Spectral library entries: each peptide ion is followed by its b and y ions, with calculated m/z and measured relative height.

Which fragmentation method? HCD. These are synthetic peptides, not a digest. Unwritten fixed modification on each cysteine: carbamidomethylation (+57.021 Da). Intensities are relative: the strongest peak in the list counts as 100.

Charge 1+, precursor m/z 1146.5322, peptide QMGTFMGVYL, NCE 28
295.165 (44) (y2)
565.244 (100) (b5)
696.284 (56) (b6)
753.306 (63) (b7)
852.374 (79) (b8)

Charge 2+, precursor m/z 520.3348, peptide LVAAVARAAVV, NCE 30
118.086 (8) (y1)
213.160 (40) (b2)
217.155 (9) (y2)
284.197 (15) (b3)
341.224 (3) (b7++)
355.234 (9) (b4)
376.742 (4) (b8++)
412.261 (5) (b9++)
454.302 (1) (b5)
515.330 (4) (y5)
586.367 (19) (y6)
681.441 (2) (b7)
685.436 (22) (y7)
752.478 (3) (b8)
756.473 (20) (y8)
823.515 (18) (b9)
827.510 (100) (y9)
922.583 (8) (b10)
926.578 (5) (y10)

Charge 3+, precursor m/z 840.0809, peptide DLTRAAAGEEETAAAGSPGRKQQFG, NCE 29
443.225 (8) (b9++)
459.251 (38) (y8++)
502.767 (15) (y9++)
507.746 (23) (b10++)
531.278 (31) (y10++)
566.797 (31) (y11++)
572.267 (38) (b11++)
602.315 (31) (y12++)
622.791 (54) (b12++)
628.341 (31) (b6)
637.834 (15) (y13++)
658.310 (23) (b13++)
688.357 (15) (y14++)
693.828 (23) (b14++)
699.378 (38) (b7)
729.347 (8) (b15++)
756.400 (15) (b8)
885.442 (54) (b9)
917.495 (77) (y8)
1004.527 (23) (y9)
1014.485 (38) (b10)
1020.509 (15) (b21++)
1061.549 (100) (y10)
1084.538 (15) (b22++)
1132.586 (62) (y11)
1143.528 (31) (b11)
1203.623 (38) (y12)
1244.575 (15) (b12)
1274.660 (15) (y13)

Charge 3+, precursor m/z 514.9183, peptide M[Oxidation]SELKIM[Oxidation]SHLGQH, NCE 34
156.077 (100) (y1)
235.075 (21) (b2)
284.135 (2) (y2)
296.154 (7) (y5++)
339.670 (5) (y6++)
341.157 (25) (y3)
364.117 (14) (b3)
413.187 (9) (y7++)
454.241 (30) (y4)
469.729 (19) (y8++)
476.728 (1) (b8++)
477.201 (3) (b4)
533.777 (18) (y9++)
545.257 (3) (b9++)
590.319 (14) (y10++)
591.300 (8) (y5)
605.296 (1) (b5)
630.310 (2) (b11++)
654.840 (6) (y11++)
678.332 (11) (y6)
694.339 (3) (b12++)
698.356 (7) (y12++)
718.380 (2) (b6)
825.367 (6) (y7)
938.451 (6) (y8)
1066.546 (1) (y9)

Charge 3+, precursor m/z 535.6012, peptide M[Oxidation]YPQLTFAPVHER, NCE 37
175.119 (25) (y1)
221.114 (4) (y3++)
270.648 (1) (y4++)
304.162 (8) (y2)
311.106 (10) (b2)
319.174 (24) (y5++)
354.693 (5) (y6++)
408.159 (2) (b3)
441.220 (29) (y3)
478.751 (2) (y8++)
536.217 (9) (b4)
540.289 (16) (y4)
637.342 (100) (y5)
647.849 (3) (y11++)
649.301 (4) (b5)
651.321 (2) (b11++)
708.379 (31) (y6)
750.349 (3) (b6)
855.447 (33) (y7)
956.495 (38) (y8)
1069.579 (33) (y9)
1197.637 (5) (y10)

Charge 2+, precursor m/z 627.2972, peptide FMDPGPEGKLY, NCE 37
182.081 (44) (y1)
279.116 (38) (b2)
295.165 (20) (y2)
353.692 (25) (y6++)
394.143 (35) (b3)
423.260 (12) (y3)
430.729 (27) (y8++)
480.282 (22) (y4)
609.324 (6) (y5)
706.377 (39) (y6)
763.398 (35) (y7)
774.313 (3) (b7)
860.451 (100) (y8)
975.478 (7) (y9)
1106.519 (2) (y10)

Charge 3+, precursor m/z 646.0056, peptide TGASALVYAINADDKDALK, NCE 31
147.113 (16) (y1)
159.076 (100) (b2)
230.114 (35) (b3)
260.197 (5) (y2)
287.682 (1) (y5++)
317.146 (8) (b4)
331.234 (7) (y3)
388.183 (10) (b5)
438.227 (4) (y8++)
446.261 (5) (y4)
495.249 (9) (y9++)
501.267 (7) (b6)
551.791 (15) (y10++)
574.356 (10) (y5)
587.309 (21) (y11++)
600.335 (7) (b7)
668.841 (47) (y12++)
689.383 (8) (y6)
718.375 (37) (y13++)
774.917 (25) (y14++)
804.410 (14) (y7)
810.436 (18) (y15++)
834.436 (3) (b9)
853.952 (25) (y16++)
875.447 (19) (y8)
889.470 (12) (y17++)
917.981 (13) (y18++)
989.490 (51) (y9)
1102.574 (30) (y10)
1173.611 (31) (y11)
1336.674 (31) (y12)
1435.743 (6) (y13)